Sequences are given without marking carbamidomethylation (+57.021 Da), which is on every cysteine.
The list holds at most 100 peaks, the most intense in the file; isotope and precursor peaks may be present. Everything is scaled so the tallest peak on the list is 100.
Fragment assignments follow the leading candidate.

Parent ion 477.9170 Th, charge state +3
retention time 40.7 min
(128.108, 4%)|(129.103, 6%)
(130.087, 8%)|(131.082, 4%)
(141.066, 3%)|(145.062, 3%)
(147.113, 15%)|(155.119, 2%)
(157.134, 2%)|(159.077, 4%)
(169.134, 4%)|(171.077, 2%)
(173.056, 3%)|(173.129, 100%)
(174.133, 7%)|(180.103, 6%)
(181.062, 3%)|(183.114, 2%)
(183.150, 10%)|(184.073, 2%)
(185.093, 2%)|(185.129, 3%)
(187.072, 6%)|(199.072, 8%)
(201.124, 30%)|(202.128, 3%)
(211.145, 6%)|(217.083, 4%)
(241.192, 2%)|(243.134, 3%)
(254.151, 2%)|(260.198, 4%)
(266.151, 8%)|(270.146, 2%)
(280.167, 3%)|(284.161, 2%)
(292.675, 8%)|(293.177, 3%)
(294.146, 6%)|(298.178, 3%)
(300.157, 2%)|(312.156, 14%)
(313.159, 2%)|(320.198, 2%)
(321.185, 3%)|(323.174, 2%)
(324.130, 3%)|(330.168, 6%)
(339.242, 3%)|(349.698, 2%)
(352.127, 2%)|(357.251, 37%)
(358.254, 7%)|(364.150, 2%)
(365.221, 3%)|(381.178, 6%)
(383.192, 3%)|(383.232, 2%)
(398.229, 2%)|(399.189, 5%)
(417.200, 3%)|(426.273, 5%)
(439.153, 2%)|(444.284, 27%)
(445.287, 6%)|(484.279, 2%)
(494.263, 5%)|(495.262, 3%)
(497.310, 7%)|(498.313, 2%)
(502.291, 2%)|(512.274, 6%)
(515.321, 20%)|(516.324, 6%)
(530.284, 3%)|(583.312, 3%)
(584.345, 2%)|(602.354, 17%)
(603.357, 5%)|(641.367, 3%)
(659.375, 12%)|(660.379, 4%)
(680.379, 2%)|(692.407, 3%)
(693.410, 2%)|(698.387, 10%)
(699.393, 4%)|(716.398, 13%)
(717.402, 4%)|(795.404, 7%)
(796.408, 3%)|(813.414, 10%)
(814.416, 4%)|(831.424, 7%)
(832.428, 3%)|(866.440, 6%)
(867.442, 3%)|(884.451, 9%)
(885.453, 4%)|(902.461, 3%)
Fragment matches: y1 at 147.113, y2 at 260.198, y3 at 357.251, y4 at 444.284, y5 at 515.321, y6 at 602.354, y7 at 659.375, y8 at 716.398, y9 at 831.424, y10 at 902.461, b2 at 201.124, b3 at 330.168, b4 at 417.200, b5 at 530.284, y1-H2O at 129.103, y1-NH3 at 130.087, y3-H2O at 339.242, y4-H2O at 426.273, y5-H2O at 497.310, y6-H2O at 584.345, y6-H2O^2 at 292.675, y7-H2O at 641.367, y7-H2O^2 at 321.185, y8-H2O at 698.387, y8-H2O^2 at 349.698, y9-H2O at 813.414, y10-H2O at 884.451, b2-H2O at 183.114, b3-H2O at 312.156, b4-H2O at 399.189, b5-H2O at 512.274, b6-H2O at 583.312, a2 at 173.129, a5 at 502.291, int SA-CO at 131.082, int SA-H2O at 141.066, int GS at 145.062, int LA-CO at 157.134, int SA at 159.077, int DG at 173.056, int PI-CO at 183.150, int SP at 185.093, int LA at 185.129, int AD at 187.072, int ES-H2O at 199.072, int PI at 211.145, int ES at 217.083, int LE at 243.134, int SPI-H2O at 280.167, int SPI at 298.178, int LAD at 300.157, a2 iso1 at 174.133, b2 iso1 at 202.128, y6-H2O^2 iso1 at 293.177, b3-H2O iso1 at 313.159, y3 iso1 at 358.254, y4 iso1 at 445.287, y5-H2O iso1 at 498.313, y5 iso1 at 516.324, y6 iso1 at 603.357, y7 iso1 at 660.379, y8-H2O iso1 at 699.393, y8 iso1 at 717.402, y9-H2O iso1 at 814.416, y9 iso1 at 832.428, y10-H2O iso1 at 885.453
Sequence: SLESLADGGSASPIK [99%]
Mods: none; Backbone bonds with an ion: 13 of 14; Observed mass: 1430.729 Da; Stretches of unproven order: S1-L2

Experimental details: The origin of the sample is Homo sapiens. Protease used: trypsin. Fragmentation method: HCD.